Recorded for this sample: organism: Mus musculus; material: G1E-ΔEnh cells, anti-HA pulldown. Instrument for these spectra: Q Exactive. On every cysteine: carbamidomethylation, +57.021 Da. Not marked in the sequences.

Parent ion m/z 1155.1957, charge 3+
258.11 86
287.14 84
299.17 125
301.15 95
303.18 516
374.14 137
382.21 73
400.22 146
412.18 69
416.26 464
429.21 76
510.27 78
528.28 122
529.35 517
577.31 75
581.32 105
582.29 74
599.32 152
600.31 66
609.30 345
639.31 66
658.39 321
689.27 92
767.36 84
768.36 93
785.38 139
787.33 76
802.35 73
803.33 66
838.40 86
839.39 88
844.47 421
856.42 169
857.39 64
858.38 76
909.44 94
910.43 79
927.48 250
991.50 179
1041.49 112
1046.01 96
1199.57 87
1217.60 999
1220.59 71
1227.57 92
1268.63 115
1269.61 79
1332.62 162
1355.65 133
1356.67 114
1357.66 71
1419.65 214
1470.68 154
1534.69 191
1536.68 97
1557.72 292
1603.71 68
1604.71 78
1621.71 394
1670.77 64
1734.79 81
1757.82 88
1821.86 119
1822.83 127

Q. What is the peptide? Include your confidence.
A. VAQTQAGEAAGGWTGQESLSDSDPEM(ox)WELLQR [0.99]

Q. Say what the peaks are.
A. 258.11 int QE, 287.14 int TGQ, 299.17 b3, 301.15 int AQT, 303.18 y2, 374.14 int PEM(ox), 382.21 b4-H2O, 400.22 b4, 416.26 y3, 429.21 int WEL, 510.27 b5-H2O, 528.28 b5, 529.35 y4, 577.31 y9-CH4SO++, 581.32 b6-H2O, 582.29 b6-NH3, 599.32 b6, 600.31 y9-H2O++, 609.30 y9++, 639.31 b7-NH3, 658.39 y5, 689.27 int PEM(ox)WE, 767.36 b8-H2O, 768.36 b8-NH3, 785.38 b8, 802.35 y13-H2O++, 838.40 b9-H2O, 839.39 b9-NH3, 844.47 y6, 856.42 b9, 909.44 b10-H2O, 910.43 b10-NH3, 927.48 b10, 991.50 y7, 1041.49 b12, 1199.57 y9-H2O, 1217.60 y9, 1227.57 b13, 1268.63 y10-CH4SO, 1269.61 y10-CH4SO 13C, 1332.62 y10, 1355.65 y11-CH4SO, 1356.67 y11-CH4SO 13C, 1357.66 y11-CH4SO 13C2, 1419.65 y11, 1470.68 y12-CH4SO, 1534.69 y12, 1557.72 y13-CH4SO, 1603.71 y13-H2O, 1604.71 y13-NH3, 1621.71 y13, 1734.79 y14, 1757.82 y15-CH4SO, 1821.86 y15

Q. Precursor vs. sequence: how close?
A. The theoretical m/z is 1155.1951, which gives an error of +0.5 ppm.